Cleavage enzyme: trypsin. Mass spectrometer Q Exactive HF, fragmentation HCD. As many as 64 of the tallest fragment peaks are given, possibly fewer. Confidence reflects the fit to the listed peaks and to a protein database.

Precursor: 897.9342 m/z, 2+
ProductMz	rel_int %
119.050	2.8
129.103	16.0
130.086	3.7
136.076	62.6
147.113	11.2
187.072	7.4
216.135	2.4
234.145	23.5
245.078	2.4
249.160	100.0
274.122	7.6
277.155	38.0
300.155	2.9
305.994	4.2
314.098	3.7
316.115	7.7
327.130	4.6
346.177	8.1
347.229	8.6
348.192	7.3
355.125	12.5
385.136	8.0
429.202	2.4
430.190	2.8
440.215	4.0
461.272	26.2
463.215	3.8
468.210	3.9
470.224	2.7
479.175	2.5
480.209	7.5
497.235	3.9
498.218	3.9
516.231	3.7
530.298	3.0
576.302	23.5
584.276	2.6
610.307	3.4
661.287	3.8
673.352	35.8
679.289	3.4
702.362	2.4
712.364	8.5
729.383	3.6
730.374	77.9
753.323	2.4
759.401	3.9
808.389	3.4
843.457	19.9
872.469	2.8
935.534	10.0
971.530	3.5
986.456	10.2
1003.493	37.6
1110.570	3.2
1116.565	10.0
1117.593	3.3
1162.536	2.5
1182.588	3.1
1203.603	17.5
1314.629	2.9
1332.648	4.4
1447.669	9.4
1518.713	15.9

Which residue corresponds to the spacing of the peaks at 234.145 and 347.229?
Observed difference: 113.084. Matching residue: leucine or isoleucine (L/I). Residue mass: 113.084.

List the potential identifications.
YIADESIC[Carbamidomethyl]IGPN[Deamidated]NISK
Assignment confidence: 95%

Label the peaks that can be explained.
- a2, 249.160
- y7, 730.374
- immonium Y, 136.076
- b2, 277.155
- y9, 1003.493
- y6, 673.352
- y4, 461.272
- y5, 576.302
- y2, 234.145
- y8, 843.457
- y11, 1203.603
- y1-H2O, 129.103
- y14, 1518.713
- y1, 147.113
- y9-NH3, 986.456
- y10, 1116.565
- y13, 1447.669
- y3, 347.229
- y7-H2O, 712.364
- ADE internal, 316.115
- IC[Carbamidomethyl] internal, 274.122
- AD internal, 187.072
- b3, 348.192
- PN[Deamidated]N internal, 327.130
- y12, 1332.648
- PN[Deamidated]NI internal, 440.215
- b6-H2O, 661.287
- b4, 463.215
- y1-NH3, 130.086
- b6, 679.289
- IAD internal, 300.155
- y12-H2O, 1314.629
- N[Deamidated]NIS internal, 430.190
- DE internal, 245.078
- y2-H2O, 216.135

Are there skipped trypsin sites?
Zero.

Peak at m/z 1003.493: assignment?
Ion: y9. m/z: 1003.493. Corresponds to the last 9 residues (CIGPNNISK), charge 1+.